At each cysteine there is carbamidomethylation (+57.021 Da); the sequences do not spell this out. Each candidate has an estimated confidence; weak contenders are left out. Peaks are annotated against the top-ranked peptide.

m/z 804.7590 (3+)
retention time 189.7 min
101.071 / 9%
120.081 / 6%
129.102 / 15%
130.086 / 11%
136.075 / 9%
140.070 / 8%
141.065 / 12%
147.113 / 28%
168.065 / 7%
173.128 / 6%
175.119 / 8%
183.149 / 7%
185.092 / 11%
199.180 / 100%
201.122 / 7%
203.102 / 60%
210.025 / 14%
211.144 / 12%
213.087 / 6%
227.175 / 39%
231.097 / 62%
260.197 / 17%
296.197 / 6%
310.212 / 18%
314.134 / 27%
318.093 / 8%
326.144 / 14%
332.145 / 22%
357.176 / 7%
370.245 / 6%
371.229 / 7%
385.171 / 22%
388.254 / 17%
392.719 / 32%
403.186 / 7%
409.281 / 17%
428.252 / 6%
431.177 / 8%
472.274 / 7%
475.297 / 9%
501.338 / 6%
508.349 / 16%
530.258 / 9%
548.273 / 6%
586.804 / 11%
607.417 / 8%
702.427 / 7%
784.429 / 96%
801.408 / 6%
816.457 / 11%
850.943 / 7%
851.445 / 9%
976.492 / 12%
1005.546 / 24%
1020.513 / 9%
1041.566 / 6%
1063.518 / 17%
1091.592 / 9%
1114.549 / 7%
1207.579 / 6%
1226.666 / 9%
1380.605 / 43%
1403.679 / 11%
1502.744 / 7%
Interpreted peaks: y1-H2O at 129.102 | y1-NH3 at 130.086 | y1 at 147.113 | int PL-CO at 183.149 | a2 at 203.102 | int PL at 211.144 | b2-H2O at 213.087 | b2 at 231.097 | int PLV at 310.212 | b3-H2O at 314.134 | b3 at 332.145 | b4-H2O at 385.171 | y7 2+ at 392.719 | b4 at 403.186 | int PLVV at 409.281 | y4 at 475.297 | int PLVVV at 508.349 | int PLVVVV at 607.417 | y7 at 784.429 | y16 2+ at 801.408 | y17 2+ at 850.943 | y17 2+ 13C at 851.445 | y20 2+ at 1005.546 | y22 2+ at 1091.592 | y11 at 1114.549 | y14 at 1403.679 | y15 at 1502.744
Putative peptide: TETAPLVVVVSTTGTGDPPDTARK, 90%
Modifications: none; Elemental formula: C103H174N28O38; Precursor error: +0.3 ppm; Share of listed intensity explained: 53%; Bond coverage: 11 of 23; From protein: Methionine synthase reductase (MTRR, Q9UBK8); Residues: 48-71; Taxon: Homo sapiens

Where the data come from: The sample comes from Homo sapiens. Recorded for this sample: material: cell line; strain: TYKNUCP. Digestion protease: trypsin. Tandem mass spectra were obtained by HCD.